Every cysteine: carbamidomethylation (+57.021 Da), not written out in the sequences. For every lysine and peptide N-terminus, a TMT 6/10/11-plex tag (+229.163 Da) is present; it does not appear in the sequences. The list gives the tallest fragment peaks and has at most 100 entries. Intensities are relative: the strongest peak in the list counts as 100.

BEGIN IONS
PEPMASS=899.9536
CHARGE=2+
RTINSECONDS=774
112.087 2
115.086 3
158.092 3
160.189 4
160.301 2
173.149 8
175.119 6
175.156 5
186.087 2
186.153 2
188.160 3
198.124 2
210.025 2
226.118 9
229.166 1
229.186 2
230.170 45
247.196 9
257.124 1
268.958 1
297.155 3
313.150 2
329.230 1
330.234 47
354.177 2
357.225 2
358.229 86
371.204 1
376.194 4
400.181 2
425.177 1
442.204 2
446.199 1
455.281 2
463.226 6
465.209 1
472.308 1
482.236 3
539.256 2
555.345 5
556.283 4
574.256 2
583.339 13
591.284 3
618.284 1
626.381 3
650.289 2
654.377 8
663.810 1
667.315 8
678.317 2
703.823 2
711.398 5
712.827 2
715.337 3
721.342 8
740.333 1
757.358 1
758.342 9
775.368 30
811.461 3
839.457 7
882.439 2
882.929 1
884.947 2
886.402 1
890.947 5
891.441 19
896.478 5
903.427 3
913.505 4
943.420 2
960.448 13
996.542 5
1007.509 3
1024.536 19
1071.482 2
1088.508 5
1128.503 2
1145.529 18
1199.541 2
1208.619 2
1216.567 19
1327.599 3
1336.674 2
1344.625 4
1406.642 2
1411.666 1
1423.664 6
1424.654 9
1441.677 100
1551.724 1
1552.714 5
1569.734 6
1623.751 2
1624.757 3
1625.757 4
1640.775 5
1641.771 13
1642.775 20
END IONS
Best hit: QPQAGQGQPSQSGSGR
Assignment confidence: 0.99
Modified residues: only the fixed ones | Formula: C69[13C]4H120N25[15N]O27 | Error: +0.3 ppm | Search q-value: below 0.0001 | Protein match: Filaggrin-2 (Flg2, Q2VIS4)
Annotated peaks: 112.087: Imm-R-17 | 158.092: y1-17 | 175.119: y1 | 186.087: internal GQ | 198.124: internal PQ-28 | 226.118: internal PQ | 230.170: whole tag | 257.124: internal QAG | 297.155: internal PQA | 313.150: internal QPS | 330.234: a1 | 354.177: internal PQAG | 358.229: b1 | 376.194: y4 | 400.181: internal PSQS | 446.199: y5-17 | 455.281: b2 | 463.226: y5 | 482.236: internal PQAGQ | 539.256: internal PQAGQG | 555.345: a3 | 574.256: y6-17 | 583.339: b3 | 591.284: y6 | 626.381: a4 | 654.377: b4 | 663.810: y14-18^2 | 678.317: y7 | 711.398: b5 | 712.827: y15-17^2 | 721.342: y15^2 | 757.358: y8-18 | 758.342: y8-17 | 775.368: y8 | 811.461: a6 | 839.457: b6 | 886.402: y9-17 | 890.947: precursor-18^2 | 891.441: precursor-17^2 | 896.478: b7 | 903.427: y9 | 943.420: y10-17 | 960.448: y10 | 996.542: a8 | 1007.509: b8-17 | 1024.536: b8 | 1071.482: y11-17 | 1088.508: y11 | 1128.503: y12-17 | 1145.529: y12 | 1199.541: y13-17 | 1208.619: b10 | 1216.567: y13 | 1327.599: y14-17 | 1336.674: b11 | 1344.625: y14 | 1423.664: y15-18 | 1424.654: y15-17 | 1441.677: y15

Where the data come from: The sample under study is from Mus musculus. Recorded for this sample: strain: C57BL/6N; sex: male and female mixed in TMT set. Digested with trypsin. Acquired on Orbitrap Exploris 240 with HCD.